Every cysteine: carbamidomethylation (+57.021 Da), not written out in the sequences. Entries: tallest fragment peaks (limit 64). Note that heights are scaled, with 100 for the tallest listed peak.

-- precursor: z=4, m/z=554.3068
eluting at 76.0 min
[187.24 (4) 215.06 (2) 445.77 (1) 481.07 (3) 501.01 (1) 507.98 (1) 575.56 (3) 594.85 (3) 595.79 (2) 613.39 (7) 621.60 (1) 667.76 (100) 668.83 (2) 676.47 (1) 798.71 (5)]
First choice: DVYLKPYFVEAYRPIRKG, 90%
Theoretical neutral mass: 2213.1997 Da | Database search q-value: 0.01 | Protein: Cell division cycle protein 48 (cdc48, Q9P3A7) | Residues: 152-169 | Species: Schizosaccharomyces pombe | Precursor neutral mass: 2213.198 Da | Residues whose order the peaks leave open: D1-V2, Y3-K5, P6-F8, V9-E10, A11-G18
Peak labels: 481.07: y8(2+), 594.85: y10(2+), 798.71: y13(2+), 667.76: y16(3+), 215.06: b2

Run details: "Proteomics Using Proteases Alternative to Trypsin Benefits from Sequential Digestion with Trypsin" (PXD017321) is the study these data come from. The analysed material came from Schizosaccharomyces pombe OY26. Sample details: strain: oy26; material: whole cell lysate; extract: in-gel digest with AspN. enzyme=Asp-N. Acquisition: CID on LTQ Orbitrap Elite. MS2 resolution: low (0.5 m/z tolerance).